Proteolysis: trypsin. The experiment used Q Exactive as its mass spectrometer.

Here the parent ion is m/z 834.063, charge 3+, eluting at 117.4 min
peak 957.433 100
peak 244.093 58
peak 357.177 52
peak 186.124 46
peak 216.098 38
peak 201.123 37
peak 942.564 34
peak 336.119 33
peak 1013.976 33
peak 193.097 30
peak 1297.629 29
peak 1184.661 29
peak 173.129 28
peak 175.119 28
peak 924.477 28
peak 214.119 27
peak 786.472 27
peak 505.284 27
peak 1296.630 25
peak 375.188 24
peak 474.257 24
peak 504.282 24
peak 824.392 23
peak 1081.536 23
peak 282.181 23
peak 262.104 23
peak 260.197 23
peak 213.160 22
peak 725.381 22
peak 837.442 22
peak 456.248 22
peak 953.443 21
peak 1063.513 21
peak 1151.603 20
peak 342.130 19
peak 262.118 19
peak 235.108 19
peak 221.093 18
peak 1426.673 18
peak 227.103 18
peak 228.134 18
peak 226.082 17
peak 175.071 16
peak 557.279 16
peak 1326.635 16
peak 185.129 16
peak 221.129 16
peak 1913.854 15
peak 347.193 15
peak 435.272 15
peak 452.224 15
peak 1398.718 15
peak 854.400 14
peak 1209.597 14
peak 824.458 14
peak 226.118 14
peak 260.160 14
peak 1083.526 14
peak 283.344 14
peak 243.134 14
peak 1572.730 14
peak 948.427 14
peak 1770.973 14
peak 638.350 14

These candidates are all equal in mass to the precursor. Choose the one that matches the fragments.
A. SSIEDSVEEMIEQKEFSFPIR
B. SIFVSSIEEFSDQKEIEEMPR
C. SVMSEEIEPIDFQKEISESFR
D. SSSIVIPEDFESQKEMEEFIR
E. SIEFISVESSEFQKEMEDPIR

D; SSSIVIPEDFESQKEMEEFIR. Ion matches (b and y): 3 for A, 3 for B, 1 for C, 16 for D and 2 for E.

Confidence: high
Annotation: 175.119 y1 | 435.272 y3 | 824.392 y6 | 953.443 y7 | 1081.536 y8 | 1209.597 y9 | 1296.630 y10 | 1572.730 y12 | 1913.854 y15 | 957.433 y15(2+) | 1013.976 y16(2+) | 1063.513 y17(2+) | 175.071 b2 | 262.104 b3 | 375.188 b4 | 474.257 b5 | 948.427 y15-H2O(2+) | 244.093 b3-H2O | 357.177 b4-H2O | 456.248 b5-H2O | 347.193 a4 | 342.130 int PED | 1297.629 y10 isotope